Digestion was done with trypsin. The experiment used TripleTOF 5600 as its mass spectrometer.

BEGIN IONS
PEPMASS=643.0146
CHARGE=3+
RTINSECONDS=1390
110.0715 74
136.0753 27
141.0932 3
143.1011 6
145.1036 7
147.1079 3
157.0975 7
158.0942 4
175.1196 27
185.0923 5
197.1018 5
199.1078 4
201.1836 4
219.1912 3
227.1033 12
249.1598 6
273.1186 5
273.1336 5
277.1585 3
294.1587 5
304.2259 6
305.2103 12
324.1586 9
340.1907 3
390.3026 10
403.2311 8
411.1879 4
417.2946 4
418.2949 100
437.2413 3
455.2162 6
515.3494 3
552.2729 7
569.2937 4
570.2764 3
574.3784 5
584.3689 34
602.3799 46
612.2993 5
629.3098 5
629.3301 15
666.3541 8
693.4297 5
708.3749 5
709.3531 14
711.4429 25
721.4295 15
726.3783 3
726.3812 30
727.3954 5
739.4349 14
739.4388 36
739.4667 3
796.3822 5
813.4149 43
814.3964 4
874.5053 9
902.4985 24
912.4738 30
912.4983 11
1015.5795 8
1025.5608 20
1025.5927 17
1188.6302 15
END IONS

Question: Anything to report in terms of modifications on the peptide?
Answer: Yes, report an iTRAQ 8-plex tag on the N-terminus.

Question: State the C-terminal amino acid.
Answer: Arginine (R).

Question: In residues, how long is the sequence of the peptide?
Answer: Peptide length = 14 residues.

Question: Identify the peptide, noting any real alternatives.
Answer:
  [iTRAQ8plex]-LPSHYLVSPPEIDR: very high

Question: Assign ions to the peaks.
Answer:
- b(1), 418.29
- immonium H, 110.07
- b(3), 602.38
- y(7), 813.41
- b(4), 739.44
- b(3)-18, 584.37
- y(8), 912.47
- y(1), 175.12
- immonium Y, 136.08
- a(4), 711.44
- b(5), 902.50
- y(9), 1025.56
- b(4)-18, 721.43
- y(5), 629.33
- y(10), 1188.63
- y(6)-17, 709.35
- PE internal, 227.10
- intact tag, 305.21
- a(1), 390.30
- a(5), 874.51
- y(3), 403.23
- b(6), 1015.58
- PS-28 internal, 157.10
- PEID internal, 455.22
- y(5)-17, 612.30
- PS internal, 185.09
- y(2)-17, 273.12
- a(3), 574.38
- y(6)-18, 708.37
- y(7)-17, 796.38
- PE-28 internal, 199.11
- SPPE internal, 411.19
- y(1)-17, 158.09
- b(2), 515.35
- PPEI internal, 437.24
- y(6), 726.38

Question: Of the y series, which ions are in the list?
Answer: y1, y3, y5, y6, y7, y8, y9 and y10.

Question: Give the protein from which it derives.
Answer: 2,3-bisphosphoglycerate-independent phosphoglycerate mutase (Ahy_A04g018609, A0A445DE35), residues 328 to 341 (not unique: other genes encoding it, 1).